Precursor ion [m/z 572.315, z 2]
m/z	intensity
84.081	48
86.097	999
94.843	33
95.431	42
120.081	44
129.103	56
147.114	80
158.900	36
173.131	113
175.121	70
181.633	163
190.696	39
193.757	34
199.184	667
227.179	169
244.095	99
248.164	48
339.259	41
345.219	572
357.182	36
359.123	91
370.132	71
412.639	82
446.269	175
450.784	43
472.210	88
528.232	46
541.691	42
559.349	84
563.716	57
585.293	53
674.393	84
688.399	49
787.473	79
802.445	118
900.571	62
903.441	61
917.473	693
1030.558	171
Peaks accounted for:
- 147.11: y1
- 248.16: y2
- 345.22: y3
- 446.27: y4
- 559.35: y5
- 688.40: y6
- 802.45: y7
- 917.47: y8
- 1030.56: y9
- 227.18: b2
- 585.29: b5
- 129.10: y1-H2O
- 199.18: a2
- 244.10: int. NE
- 357.18: int. NEL
- 359.12: int. DNE
- 472.21: int. IDNE
- 84.08: imm(K-NH3)
- 86.10: imm(L/I)
Possible peptides: {"IIDNELTPTK": 0.99}
Modified residues: none
Elemental formula: C50H86N12O18
Calculated mass: 1142.6183 Da
Matched intensity: 78%
Bond coverage: 9 of 9
Measured neutral mass: 1142.615 Da
Order taken from the database: none

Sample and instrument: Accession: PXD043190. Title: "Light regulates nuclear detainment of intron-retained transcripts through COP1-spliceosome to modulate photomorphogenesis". The sample comes from Arabidopsis thaliana. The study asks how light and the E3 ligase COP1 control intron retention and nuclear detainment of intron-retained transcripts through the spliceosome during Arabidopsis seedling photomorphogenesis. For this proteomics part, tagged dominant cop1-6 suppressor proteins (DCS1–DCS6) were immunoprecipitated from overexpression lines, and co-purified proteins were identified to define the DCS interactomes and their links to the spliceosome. Sample conditions: genotype: DCS2 overexpression (YFP tag); treatment: immunoprecipitation bait DCS2 (YFP tag). Peptides were generated by digestion with trypsin. Mass spectrometer Orbitrap Fusion, fragmentation HCD.